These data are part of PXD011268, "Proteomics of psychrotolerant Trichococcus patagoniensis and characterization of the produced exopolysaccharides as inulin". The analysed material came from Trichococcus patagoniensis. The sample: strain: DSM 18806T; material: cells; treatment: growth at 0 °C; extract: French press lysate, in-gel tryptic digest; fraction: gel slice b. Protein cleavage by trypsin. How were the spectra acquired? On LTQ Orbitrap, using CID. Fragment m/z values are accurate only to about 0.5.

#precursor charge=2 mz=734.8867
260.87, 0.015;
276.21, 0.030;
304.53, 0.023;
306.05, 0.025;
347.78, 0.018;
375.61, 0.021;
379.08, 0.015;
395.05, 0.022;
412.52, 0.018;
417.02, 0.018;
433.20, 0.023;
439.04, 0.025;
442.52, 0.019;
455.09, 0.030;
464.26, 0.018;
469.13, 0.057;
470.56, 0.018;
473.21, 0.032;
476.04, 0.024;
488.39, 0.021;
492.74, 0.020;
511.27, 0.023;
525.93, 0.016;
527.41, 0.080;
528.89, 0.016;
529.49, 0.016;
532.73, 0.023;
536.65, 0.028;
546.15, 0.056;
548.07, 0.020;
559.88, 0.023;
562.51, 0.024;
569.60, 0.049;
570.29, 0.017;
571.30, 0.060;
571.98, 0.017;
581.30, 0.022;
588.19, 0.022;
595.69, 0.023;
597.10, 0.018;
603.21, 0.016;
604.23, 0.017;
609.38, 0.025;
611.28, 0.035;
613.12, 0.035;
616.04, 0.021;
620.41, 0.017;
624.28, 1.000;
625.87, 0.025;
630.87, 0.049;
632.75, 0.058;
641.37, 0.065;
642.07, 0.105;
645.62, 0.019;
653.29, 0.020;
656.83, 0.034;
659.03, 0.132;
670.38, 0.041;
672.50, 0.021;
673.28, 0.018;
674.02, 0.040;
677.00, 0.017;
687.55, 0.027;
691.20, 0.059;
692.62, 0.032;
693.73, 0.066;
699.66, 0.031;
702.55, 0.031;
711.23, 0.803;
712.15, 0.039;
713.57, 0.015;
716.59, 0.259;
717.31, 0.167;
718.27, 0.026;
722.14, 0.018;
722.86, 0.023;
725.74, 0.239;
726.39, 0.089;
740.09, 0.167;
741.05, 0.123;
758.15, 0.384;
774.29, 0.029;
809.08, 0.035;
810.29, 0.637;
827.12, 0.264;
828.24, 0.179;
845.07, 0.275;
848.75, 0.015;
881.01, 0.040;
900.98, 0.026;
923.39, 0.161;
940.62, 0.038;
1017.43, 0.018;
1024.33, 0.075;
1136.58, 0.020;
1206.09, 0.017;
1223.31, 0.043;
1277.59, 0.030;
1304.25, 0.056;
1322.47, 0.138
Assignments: 527.41 -> y5, 624.28 -> y6, 711.23 -> y7, 810.29 -> y8, 923.39 -> y9, 1024.33 -> y10, 546.15 -> b6, 659.03 -> b7, 758.15 -> b8, 845.07 -> b9, 1223.31 -> b13, 1322.47 -> b14, 740.09 -> b8-18, 827.12 -> b9-18, 642.07 -> b7-17 or y13^2, 725.74 -> precursor-18^2, 712.15 -> y7+i
Leading candidate: ADSGNTLVSPPPSVK, 99%
Chemical formula: C63H105N17O23 | Bonds covered: 8 of 14 | Source protein: non-specific serine/threonine protein kinase (C8U37_101263, A0A2T5IRH8) | Residues: 304-318 | Order taken from the database: A1-N5, P11-S13